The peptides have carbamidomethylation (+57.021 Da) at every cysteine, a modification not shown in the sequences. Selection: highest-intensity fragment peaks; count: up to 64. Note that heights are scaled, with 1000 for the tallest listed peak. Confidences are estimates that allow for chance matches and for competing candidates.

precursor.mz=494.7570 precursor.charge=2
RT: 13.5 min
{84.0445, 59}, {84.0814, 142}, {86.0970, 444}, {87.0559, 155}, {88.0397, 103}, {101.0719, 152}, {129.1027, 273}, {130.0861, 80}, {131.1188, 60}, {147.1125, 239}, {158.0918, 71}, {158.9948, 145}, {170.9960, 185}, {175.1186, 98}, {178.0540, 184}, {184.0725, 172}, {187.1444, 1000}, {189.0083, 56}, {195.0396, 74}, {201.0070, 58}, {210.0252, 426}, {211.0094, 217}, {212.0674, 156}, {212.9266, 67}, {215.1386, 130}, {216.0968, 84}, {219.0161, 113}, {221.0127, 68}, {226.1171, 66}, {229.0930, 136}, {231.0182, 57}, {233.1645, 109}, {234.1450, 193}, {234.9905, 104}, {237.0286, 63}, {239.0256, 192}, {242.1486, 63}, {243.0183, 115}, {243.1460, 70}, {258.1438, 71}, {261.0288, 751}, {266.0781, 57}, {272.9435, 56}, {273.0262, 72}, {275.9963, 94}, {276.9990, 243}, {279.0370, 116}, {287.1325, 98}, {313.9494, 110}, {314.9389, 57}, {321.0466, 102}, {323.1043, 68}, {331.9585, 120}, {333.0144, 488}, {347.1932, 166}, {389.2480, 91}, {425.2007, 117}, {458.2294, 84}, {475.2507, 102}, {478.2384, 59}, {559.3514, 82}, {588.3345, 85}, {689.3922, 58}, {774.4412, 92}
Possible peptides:
1. NNATLQAEK, 99%
Elemental formula: C40H69N13O16
Error: +0.9 ppm
Cleavages seen: 5 of 8
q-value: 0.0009
Peak labels: 86.10 [imm L/I] | 129.10 [y1-H2O] | 147.11 [y1] | 347.19 [y3] | 212.07 [b2-NH3] | 87.06 [a1] | 101.07 [imm Q] | 84.08 [imm K-NH3] | 229.09 [b2] | 475.25 [y4] | 588.33 [y5] | 130.09 [y1-NH3] | 258.14 [y2-H2O] | 84.04 [imm E-H2O]

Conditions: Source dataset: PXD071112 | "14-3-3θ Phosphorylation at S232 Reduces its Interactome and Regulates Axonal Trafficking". Sample: Mus musculus. Conditions of this sample: material: cerebral cortex; genotype: 14-3-3θ S232D knock-in; sex: female; time: 3 months of age; extract: anti-14-3-3θ immunoprecipitation. Protease: trypsin. Run on LTQ Orbitrap Velos, fragmented with HCD.